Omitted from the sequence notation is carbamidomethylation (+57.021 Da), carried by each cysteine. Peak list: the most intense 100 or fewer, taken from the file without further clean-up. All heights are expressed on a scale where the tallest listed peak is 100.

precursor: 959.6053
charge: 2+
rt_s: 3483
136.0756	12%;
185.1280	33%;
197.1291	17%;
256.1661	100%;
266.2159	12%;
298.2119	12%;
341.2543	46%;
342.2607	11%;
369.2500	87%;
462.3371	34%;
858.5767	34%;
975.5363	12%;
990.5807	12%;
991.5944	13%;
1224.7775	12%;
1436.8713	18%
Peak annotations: y2 +LK(+6) at 266.2159; y4 +PV at 462.3371; y8 at 858.5767; y12 at 1224.7775; y14 +PD at 1436.8713; b2 +LA at 185.1280; b3 +A at 256.1661; b4 +I at 369.2500; a4 at 341.2543; internal PV at 197.1291; internal AII at 298.2119; a4 13C at 342.2607
Candidates:
1. LAAIIPDPVVAPSIVPVLK(+6), highly likely
Formula: C86[13C]6H158N20O23; Error: -2.6 ppm; Explained intensity: 89%; Cleavages seen: 8 of 18; Residues whose order the peaks leave open: L1-A2, P6-D7, P8-A11, P12-V15, P16-V17, L18-K19

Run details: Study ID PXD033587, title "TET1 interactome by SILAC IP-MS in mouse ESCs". Derived from Mus musculus. The study asks whether TET1 has catalytic activity-independent functions at bivalent genes in mouse embryonic stem cells by mapping its protein interactome. FLAG-tagged TET1 immunoprecipitates were compared with empty-vector immunoprecipitates by SILAC, in two label-swapped biological replicates. Sample conditions: material: embryonic stem cells; silac mix: Tet1 FLAG IP (light) vs empty vector IP (heavy). The sample was digested using trypsin. Instrument used: LTQ Orbitrap Velos. Fragmentation used: HCD.